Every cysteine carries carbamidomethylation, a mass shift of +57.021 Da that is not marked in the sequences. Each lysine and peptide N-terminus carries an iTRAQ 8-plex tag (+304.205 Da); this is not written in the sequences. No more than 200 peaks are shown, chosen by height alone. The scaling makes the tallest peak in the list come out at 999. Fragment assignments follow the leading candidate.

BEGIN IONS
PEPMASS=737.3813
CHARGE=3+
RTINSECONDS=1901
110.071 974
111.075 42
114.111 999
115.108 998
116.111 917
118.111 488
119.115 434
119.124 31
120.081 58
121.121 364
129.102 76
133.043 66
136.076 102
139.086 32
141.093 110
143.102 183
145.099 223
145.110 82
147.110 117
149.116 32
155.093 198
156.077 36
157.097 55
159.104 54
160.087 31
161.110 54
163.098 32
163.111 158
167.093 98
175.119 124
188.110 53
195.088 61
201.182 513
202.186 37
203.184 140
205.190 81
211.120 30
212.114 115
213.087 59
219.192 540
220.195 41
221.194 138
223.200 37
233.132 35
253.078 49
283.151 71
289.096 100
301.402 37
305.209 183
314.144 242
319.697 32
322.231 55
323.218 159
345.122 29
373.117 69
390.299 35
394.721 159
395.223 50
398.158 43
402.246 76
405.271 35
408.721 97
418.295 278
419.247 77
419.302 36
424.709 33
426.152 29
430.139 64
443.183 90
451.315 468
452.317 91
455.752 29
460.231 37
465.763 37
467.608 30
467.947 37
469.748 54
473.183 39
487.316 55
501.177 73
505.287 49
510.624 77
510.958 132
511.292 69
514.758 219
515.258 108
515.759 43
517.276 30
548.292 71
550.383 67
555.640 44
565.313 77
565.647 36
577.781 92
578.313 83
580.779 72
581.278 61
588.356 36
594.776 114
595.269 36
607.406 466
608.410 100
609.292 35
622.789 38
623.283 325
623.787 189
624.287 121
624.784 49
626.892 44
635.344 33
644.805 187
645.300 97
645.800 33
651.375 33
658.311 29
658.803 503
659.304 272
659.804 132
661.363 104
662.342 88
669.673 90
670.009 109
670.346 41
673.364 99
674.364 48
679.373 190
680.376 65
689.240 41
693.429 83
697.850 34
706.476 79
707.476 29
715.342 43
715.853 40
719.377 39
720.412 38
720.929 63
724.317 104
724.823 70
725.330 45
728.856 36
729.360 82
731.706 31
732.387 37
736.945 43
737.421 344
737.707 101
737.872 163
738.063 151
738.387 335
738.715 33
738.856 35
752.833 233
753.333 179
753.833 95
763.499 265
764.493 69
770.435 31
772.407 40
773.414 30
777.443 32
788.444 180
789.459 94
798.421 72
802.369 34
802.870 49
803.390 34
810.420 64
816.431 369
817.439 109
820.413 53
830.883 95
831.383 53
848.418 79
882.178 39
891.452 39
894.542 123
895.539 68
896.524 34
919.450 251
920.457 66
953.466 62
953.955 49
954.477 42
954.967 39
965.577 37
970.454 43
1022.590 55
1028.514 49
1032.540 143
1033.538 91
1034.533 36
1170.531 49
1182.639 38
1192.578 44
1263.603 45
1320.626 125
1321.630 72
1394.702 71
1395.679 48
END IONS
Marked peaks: 110.071 = immonium H | 111.075 = immonium H M+1 | 114.111 = reporter ion | 115.108 = reporter ion | 116.111 = reporter ion | 118.111 = reporter ion | 119.115 = reporter ion | 121.121 = reporter ion | 129.102 = internal GV-CO | 133.043 = immonium C(cam) | 157.097 = internal GV | 213.087 = internal PD | 289.096 = internal CGA | 305.209 = whole tag | 373.117 = internal PDC | 390.299 = a1 | 408.721 = b4 2+ | 418.295 = b1 | 419.302 = b1 M+1 | 430.139 = internal PDCG | 451.315 = y1 | 452.317 = y1 M+1 | 501.177 = internal PDCGA | 514.758 = b6 2+ | 515.258 = b6 2+ M+1 | 515.759 = b6 2+ M+2 | 550.383 = y2 | 594.776 = b7 2+ | 607.406 = y3 | 608.410 = y3 M+1 | 623.283 = b8 2+ | 623.787 = b8 2+ M+1 | 624.287 = b8 2+ M+2 | 624.784 = b8 2+ M+3 | 651.375 = a3 | 658.803 = b9 2+ | 659.304 = b9 2+ M+1 | 659.804 = b9 2+ M+2 | 661.363 = b3-H2O | 679.373 = b3 | 680.376 = b3 M+1 | 697.850 = y11 2+ | 706.476 = y4 | 707.476 = y4 M+1 | 724.317 = b10 2+ | 724.823 = b10 2+ M+1 | 725.330 = b10 2+ M+2 | 731.706 = p-NH3 3+ | 752.833 = b11 2+ | 753.333 = b11 2+ M+1 | 753.833 = b11 2+ M+2 | 763.499 = y5 | 798.421 = b4-H2O | 802.369 = b12 2+ | 802.870 = b12 2+ M+1 | 816.431 = b4 | 817.439 = b4 M+1 | 830.883 = b13 2+ | 831.383 = b13 2+ M+1 | 894.542 = y6 | 895.539 = y6 M+1 | 965.577 = y7 | 1022.590 = y8 | 1028.514 = b6 | 1170.531 = b7-H2O | 1182.639 = y9 | 1394.702 = y11
Peptide call: ICTHPDCGAMGVGVK
Confidence in the match: 0.99
Formula: C79[13C]14H156N26[15N]2O27S3
Precursor mass error: -2.1 ppm
Bond coverage: 12 of 14
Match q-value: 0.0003
Source protein: Uncharacterized protein (C7M84_024661, A0A3R7NAX5)
Protein positions: 238-252
Protein's organism: Penaeus vannamei

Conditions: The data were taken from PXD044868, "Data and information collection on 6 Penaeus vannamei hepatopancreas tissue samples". Sample: Penaeus vannamei. Recorded for this sample: material: hepatopancreas; treatment: white spot syndrome virus infection; time: 12 h post infection. The digestion used trypsin. Instrument: Q Exactive HF.